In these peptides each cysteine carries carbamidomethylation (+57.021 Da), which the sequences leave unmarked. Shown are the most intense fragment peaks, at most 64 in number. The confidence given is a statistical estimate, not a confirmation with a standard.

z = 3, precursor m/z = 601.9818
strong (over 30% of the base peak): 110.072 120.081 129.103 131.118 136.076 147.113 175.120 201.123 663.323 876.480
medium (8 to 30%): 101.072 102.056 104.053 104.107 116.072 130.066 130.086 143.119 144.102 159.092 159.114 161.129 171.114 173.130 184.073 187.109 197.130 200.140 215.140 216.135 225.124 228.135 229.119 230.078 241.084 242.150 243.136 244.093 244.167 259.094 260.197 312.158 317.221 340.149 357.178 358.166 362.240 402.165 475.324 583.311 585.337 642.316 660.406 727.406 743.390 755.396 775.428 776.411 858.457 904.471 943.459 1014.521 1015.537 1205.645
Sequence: LQDIEESITDNAISKK [99%]
PTMs: none
Bond coverage: 9 of 15
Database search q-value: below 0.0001
Source protein: Glutamate synthase [NADH] (en(am)-2, V5IN94)
Organism: Neurospora crassa
Precursor neutral mass: 1802.924 Da
Order taken from the database: L1-Q2, I4-E5, E6-I8, N11-A12, S14-K15
Identified fragments: y1 at 147.113, y3 at 362.240, y4 at 475.324, y6 at 660.406, y7 at 775.428, y8 at 876.480, y11 at 1205.645, b2 at 242.150, b3 at 357.178, y1-H2O at 129.103, y1-NH3 at 130.086, b2-NH3 at 225.124, b3-NH3 at 340.149, Imm-Q at 101.072, Imm-E at 102.056

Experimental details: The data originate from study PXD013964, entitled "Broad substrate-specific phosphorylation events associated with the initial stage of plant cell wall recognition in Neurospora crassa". The sample was taken from Neurospora crassa. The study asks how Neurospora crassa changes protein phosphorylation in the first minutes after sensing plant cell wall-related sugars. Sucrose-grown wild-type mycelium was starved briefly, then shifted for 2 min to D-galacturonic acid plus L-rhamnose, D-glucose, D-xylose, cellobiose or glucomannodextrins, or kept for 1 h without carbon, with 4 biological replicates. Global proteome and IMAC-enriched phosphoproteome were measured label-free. The sample: strain: FGSC 2489; genotype: wild type; medium: Vogel's salts, pre-grown on 2% sucrose; treatment: D-galacturonic acid + L-rhamnose; dose: 1 mM each; time: 2 minute. Digestion protease: trypsin. Spectrometer: Q Exactive.